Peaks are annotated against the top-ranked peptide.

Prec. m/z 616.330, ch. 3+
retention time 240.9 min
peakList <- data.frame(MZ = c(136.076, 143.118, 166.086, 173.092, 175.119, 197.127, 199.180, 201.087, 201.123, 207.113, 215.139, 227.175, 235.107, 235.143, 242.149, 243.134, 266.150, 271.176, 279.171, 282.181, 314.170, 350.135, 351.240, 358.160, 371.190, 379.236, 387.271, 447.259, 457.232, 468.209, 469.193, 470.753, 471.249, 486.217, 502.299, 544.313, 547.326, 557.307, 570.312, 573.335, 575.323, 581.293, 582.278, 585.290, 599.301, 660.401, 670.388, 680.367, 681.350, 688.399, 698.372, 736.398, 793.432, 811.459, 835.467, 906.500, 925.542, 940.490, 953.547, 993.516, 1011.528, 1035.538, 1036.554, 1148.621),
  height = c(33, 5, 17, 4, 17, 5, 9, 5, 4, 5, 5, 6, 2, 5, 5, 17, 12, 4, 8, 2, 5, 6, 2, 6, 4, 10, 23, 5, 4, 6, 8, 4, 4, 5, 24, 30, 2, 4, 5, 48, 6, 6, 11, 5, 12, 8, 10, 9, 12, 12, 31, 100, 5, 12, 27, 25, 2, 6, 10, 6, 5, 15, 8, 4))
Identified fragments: 175.12 is y1, 387.27 is y3, 502.30 is y4, 573.34 is y5, 736.40 is y6, 835.47 is y7, 906.50 is y8, 1035.54 is y9, 1148.62 is y10, 242.15 is b2, 371.19 is b3, 486.22 is b4, 599.30 is b5, 698.37 is b6, 811.46 is b7, 940.49 is b8, 1011.53 is b9, 271.18 is y2-NH3, 468.21 is b4-H2O, 469.19 is b4-NH3, 581.29 is b5-H2O, 582.28 is b5-NH3, 680.37 is b6-H2O, 681.35 is b6-NH3, 793.43 is b7-H2O, 993.52 is b9-H2O, 173.09 is internal EA-CO, 201.09 is internal EA, 207.11 is internal YA-CO, 215.14 is internal LE-CO, 235.11 is internal YA, 243.13 is internal LE, 314.17 is internal IEA, 350.14 is internal YAD, 358.16 is internal LED, 136.08 is immonium Y
Suggested sequence: QLEDLVIEAVYADVLR with an M+1 precursor (90%)
Calculated mass: 1844.9884 Da; Bond coverage: 13 of 15; From protein: COP9 signalosome complex subunit 7a (COPS7A, Q9UBW8); Position in protein: 127-142; Organism: Homo sapiens

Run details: Origin (species): Homo sapiens. Sample conditions: strain: OVISE; material: cultured cells; genotype: ARID1A mutant with tet-inducible wild-type ARID1A; treatment: doxycycline (ARID1A induction); dose: 1 µg/ml; time: 96 h; medium: RPMI 1640 with 10% fetal calf serum. Proteolysis was carried out with trypsin. Fragmentation type: HCD.